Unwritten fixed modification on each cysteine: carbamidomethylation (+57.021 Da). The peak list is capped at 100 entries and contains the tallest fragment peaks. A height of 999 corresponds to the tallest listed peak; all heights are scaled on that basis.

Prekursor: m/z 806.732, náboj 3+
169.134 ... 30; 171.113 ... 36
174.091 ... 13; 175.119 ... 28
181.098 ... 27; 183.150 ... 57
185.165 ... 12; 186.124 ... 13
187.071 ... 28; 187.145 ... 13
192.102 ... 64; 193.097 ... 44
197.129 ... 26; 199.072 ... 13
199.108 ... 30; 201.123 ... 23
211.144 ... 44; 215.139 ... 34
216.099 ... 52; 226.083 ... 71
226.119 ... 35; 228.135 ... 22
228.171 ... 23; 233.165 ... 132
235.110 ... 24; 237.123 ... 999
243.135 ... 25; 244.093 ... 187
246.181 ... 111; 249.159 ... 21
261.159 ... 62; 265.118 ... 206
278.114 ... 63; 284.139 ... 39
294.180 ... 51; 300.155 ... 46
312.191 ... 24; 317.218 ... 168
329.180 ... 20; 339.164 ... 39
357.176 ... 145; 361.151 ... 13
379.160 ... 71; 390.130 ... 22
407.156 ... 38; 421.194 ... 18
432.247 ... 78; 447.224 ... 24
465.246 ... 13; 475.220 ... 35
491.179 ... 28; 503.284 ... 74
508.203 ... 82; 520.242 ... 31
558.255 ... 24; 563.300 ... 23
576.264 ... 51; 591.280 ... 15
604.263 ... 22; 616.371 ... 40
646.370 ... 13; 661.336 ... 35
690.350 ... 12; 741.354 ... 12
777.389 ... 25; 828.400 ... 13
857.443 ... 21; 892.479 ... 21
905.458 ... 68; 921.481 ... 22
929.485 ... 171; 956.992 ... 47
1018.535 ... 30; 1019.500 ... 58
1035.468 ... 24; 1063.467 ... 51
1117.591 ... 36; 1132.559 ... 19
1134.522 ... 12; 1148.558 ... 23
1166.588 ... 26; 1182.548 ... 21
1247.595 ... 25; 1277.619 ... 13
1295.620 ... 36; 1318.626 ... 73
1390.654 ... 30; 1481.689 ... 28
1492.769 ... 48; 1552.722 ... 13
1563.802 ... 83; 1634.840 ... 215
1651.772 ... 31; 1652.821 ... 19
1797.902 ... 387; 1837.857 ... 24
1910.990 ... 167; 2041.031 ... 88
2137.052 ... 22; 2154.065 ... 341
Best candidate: TYNELYAAISRDEEFLADAVK
Reliability: 99%
Other contenders: nothing close
Mods: none
Formula: C108H164N26O37
Theoretical neutral mass: 2417.1751 Da
Intensity explained: 69%
Bonds covered: 14 of 20
Observed mass: 2417.174 Da
Order not fixed by the main ion series: T1-Y2, S10-E13, E14-F15, V20-K21
Ion assignments: 171.113 [internal AV]; 187.071 [internal AD]; 201.123 [internal IS]; 215.139 [internal EL-CO]; 216.099 [internal NE-CO]; 226.083 [internal NE-H2O]; 228.171 [y2-H2O]; 233.165 [internal FL-CO]; 235.110 [internal YA]; 237.123 [a2]; 243.135 [internal EL]; 244.093 [internal NE]; 246.181 [y2]; 261.159 [internal FL]; 265.118 [b2]; 278.114 [internal YN]; 300.155 [internal LAD]; 317.218 [y3]; 339.164 [internal NEL-H2O]; 357.176 [internal NEL]; 361.151 [b3-H2O]; 379.160 [b3]; 407.156 [internal YNE]; 432.247 [y4]; 447.224 [internal FLAD]; 491.179 [b4-NH3]; 503.284 [y5]; 508.203 [b4]; 520.242 [internal YNEL]; 604.263 [b5-NH3]; 616.371 [y6]; 690.350 [y12++]; 892.479 [y8]; 1492.769 [y13]; 1563.802 [y14]; 1634.840 [y15]; 1797.902 [y16]; 1910.990 [y17]; 2137.052 [y19-NH3]; 2154.065 [y19]

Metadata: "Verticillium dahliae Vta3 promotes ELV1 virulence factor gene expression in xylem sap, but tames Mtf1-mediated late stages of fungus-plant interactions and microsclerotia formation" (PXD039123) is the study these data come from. The sample under study is from Verticillium dahliae JR2. Sample details: strain: JR2; material: mycelium; medium: potato dextrose medium; time: 5 days growth; extract: GFP-Trap pull-down eluate. Digestion: trypsin. Acquisition instrument: Q Exactive HF. Fragments with a clear isotope pattern were recalculated as singly charged ions.